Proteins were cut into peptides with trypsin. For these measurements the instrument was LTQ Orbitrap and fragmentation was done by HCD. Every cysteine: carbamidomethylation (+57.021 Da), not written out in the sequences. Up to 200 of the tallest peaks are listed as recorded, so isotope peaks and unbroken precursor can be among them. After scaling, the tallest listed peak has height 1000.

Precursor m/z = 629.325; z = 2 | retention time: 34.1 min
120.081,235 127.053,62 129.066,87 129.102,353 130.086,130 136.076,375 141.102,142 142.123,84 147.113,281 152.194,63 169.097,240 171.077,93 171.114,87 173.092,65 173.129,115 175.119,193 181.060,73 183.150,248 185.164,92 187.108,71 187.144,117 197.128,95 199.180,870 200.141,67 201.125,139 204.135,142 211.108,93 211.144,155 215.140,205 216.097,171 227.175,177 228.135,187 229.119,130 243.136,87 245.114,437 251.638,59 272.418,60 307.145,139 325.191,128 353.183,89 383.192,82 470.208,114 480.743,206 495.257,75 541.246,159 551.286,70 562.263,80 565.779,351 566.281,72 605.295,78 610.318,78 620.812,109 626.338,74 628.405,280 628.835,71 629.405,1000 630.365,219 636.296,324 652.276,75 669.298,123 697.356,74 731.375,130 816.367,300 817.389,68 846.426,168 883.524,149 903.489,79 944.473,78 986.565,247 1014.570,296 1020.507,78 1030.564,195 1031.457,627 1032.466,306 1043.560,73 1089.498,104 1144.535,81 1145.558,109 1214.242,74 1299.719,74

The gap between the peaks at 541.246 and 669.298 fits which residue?
The match is glutamine (Q): gap 128.052, residue mass 128.059.

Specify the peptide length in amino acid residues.
Its length is 10 residues.

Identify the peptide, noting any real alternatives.
- IISQFQAYCK - 0.99

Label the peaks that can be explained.
immonium F	120.08
y1-H2O	129.10
y1-NH3	130.09
immonium Y	136.08
y1	147.11
a2	199.18
b2	227.18
y2	307.15
y3	470.21
y4	541.25
precursor-NH3++	620.81
y5-NH3	652.28
y5	669.30
y6	816.37
y8	1031.46
y8 isotope	1032.47
y9	1144.54

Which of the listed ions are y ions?
y1, y2, y3, y4, y5, y6, y8 and y9.

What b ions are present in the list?
b2.

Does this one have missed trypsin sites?
No site was missed.